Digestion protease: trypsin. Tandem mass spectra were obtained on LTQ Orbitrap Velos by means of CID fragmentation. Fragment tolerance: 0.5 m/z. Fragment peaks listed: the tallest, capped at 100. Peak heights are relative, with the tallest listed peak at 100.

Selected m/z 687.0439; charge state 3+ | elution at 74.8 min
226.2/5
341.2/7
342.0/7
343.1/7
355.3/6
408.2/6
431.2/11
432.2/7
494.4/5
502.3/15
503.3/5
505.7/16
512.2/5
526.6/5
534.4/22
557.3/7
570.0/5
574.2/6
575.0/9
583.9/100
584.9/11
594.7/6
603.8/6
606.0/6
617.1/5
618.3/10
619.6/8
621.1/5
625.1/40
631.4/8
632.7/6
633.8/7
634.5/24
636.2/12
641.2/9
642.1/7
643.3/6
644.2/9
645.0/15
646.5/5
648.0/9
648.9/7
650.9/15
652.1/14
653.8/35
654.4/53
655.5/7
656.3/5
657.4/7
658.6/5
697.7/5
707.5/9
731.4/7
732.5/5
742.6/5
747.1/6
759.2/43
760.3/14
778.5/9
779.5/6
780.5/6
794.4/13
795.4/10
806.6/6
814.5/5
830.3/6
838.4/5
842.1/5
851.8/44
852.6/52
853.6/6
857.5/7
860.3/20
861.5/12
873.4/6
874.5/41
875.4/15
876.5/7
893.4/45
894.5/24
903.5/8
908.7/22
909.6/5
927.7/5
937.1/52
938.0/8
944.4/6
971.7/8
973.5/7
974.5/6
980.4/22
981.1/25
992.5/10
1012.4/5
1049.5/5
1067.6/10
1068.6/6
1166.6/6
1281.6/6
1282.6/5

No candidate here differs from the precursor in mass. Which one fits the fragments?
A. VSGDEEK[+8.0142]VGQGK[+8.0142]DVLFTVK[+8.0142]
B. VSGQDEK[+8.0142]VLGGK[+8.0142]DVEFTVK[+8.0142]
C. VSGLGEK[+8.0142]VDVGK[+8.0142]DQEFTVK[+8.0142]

C, VSGLGEK[+8.0142]VDVGK[+8.0142]DQEFTVK[+8.0142].

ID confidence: confident, 99%
Annotated peaks:
226.2	b3-18
355.3	y3
502.3	y4
503.3	y4 iso1
505.7	y8^2
534.4	y9^2
575.0	y10-18^2
583.9	y10^2
625.1	y17^3
631.4	y5
641.2	y11^2
650.9	b13^2
654.4	y18^3
759.2	y6 or y13^2
778.5	b8
851.8	y15^2
874.5	y7
875.4	y7 iso1
893.4	b9
894.5	b9 iso1
903.5	b17^2
908.7	y16^2
937.1	y17^2
971.7	y18-18^2
980.4	y18^2
992.5	b10
1067.6	y9
1068.6	y9 iso1
1166.6	y10
1281.6	y11
1282.6	y11 iso1